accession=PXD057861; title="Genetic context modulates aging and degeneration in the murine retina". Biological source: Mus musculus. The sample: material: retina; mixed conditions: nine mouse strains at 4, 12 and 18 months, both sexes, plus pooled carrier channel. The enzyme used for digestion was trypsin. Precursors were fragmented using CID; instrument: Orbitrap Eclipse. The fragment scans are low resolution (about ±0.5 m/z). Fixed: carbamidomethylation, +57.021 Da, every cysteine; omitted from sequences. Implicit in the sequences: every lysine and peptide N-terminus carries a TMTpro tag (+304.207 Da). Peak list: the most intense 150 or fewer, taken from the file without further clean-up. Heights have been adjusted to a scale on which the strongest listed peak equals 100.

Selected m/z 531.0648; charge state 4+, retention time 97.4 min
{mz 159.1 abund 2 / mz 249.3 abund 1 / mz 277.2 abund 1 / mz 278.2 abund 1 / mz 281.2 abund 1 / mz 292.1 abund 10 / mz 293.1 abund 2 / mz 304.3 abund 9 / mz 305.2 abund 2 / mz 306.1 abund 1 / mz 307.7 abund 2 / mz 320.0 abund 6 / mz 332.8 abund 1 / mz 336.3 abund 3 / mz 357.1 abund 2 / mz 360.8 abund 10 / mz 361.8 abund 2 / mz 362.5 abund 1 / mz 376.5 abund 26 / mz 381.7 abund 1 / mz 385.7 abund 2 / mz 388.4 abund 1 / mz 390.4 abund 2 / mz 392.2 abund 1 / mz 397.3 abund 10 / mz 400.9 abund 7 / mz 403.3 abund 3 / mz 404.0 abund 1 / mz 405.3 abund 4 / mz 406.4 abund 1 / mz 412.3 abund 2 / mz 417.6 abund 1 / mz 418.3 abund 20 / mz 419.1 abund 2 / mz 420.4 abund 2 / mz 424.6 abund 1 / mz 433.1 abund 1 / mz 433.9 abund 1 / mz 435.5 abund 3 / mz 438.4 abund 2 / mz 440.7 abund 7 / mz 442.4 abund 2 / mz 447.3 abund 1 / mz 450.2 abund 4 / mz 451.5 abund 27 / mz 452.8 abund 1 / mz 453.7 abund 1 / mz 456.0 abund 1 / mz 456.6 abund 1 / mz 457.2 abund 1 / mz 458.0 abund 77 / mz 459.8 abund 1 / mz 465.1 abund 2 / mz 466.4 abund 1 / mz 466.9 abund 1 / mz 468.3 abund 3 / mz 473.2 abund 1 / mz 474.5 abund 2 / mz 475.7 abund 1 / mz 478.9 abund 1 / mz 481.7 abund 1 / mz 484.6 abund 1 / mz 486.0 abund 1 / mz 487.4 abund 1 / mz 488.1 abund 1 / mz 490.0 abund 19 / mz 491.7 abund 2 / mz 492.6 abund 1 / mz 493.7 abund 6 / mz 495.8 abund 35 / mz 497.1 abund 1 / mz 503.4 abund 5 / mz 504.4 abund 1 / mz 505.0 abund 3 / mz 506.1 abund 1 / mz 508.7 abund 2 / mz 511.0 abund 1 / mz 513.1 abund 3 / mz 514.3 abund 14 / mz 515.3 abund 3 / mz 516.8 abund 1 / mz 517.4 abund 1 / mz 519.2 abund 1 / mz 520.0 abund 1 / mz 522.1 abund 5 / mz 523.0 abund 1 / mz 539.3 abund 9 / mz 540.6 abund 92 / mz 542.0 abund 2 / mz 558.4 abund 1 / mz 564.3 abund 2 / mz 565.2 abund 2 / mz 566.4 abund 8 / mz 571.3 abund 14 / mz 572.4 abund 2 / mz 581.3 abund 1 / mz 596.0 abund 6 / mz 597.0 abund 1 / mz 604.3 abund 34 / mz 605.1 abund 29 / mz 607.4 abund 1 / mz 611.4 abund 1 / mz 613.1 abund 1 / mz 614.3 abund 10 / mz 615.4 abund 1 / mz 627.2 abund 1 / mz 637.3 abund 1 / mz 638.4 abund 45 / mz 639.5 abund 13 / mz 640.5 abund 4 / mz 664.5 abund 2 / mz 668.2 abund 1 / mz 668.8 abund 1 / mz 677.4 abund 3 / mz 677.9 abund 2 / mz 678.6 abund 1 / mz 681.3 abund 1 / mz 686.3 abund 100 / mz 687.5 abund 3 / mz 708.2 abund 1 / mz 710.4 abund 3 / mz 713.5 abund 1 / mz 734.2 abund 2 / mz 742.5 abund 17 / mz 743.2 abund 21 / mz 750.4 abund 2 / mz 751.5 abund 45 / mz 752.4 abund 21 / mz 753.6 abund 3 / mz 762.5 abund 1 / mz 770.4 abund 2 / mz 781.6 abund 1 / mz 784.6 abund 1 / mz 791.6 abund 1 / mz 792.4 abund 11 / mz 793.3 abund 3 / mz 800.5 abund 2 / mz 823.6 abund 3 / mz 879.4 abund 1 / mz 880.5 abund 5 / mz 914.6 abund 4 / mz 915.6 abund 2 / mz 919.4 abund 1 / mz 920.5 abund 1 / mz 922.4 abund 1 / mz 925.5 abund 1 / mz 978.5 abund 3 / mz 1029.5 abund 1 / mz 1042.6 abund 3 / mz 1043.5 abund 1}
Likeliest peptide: YAVLYQPLFDKR (99%)
PTMs: only the fixed ones
Calculated monoisotopic mass: 2120.2279 Da
Error: +1.0 ppm
Explained intensity: 58%
Cleavages seen: 7 of 11
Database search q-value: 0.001
Residues the ladder does not order: P7-D10, K11-R12
Fragment ions:
304.3  y2++
540.6  y6++
360.8  y6+++
604.3  y7++
686.3  y8++
742.5  y9++
495.8  y9+++
792.4  y10++
468.3  b1+
539.3  b2+
638.4  b3+
751.5  b4+
376.5  b4++
914.6  b5+
1042.6  b6+
458.0  y8+++ or b5++
639.5  b3+ 13C
752.4  b4+ 13C
915.6  b5+ 13C
1043.5  b6+ 13C